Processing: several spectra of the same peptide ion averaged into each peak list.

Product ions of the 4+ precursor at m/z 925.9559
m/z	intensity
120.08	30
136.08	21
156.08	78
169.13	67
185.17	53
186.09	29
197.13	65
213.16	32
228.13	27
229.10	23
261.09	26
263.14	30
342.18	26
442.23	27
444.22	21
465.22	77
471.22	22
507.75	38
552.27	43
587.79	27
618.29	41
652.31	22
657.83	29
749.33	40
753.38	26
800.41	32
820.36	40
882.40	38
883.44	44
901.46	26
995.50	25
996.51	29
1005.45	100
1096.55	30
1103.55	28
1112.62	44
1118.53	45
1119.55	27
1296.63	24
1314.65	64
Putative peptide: VIGNDTTVTMAAEAGQLQLNVMEPVIGQAMFESVH
Reliability: fairly confident, 90%
PTMs: none
Calculated mass: 3699.7947 Da
Matched intensity: 66%
Bonds covered: 13 of 34
Protein match: Aspartate ammonia-lyase (aspA, P0AC38)
Protein positions: 343-377
Protein's organism: Escherichia coli
Fragment ions:
120.08: Imm-F
156.08: y1
169.13: PV-CO internal
185.17: a2
186.09: GQ internal
197.13: PV internal
213.16: b2
228.13: LN internal
261.09: ME internal
342.18: y3
471.22: y4
618.29: y5
657.83: y12^2+
749.33: y6
800.41: b8
820.36: y7
883.44: b9-H2O
901.46: b9
1005.45: y9
1103.55: b11
1118.53: y10
1119.55: y10 M+1
1296.63: y12-H2O
1314.65: y12

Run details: Taxon: Escherichia coli. MS/MS fragmentation: HCD.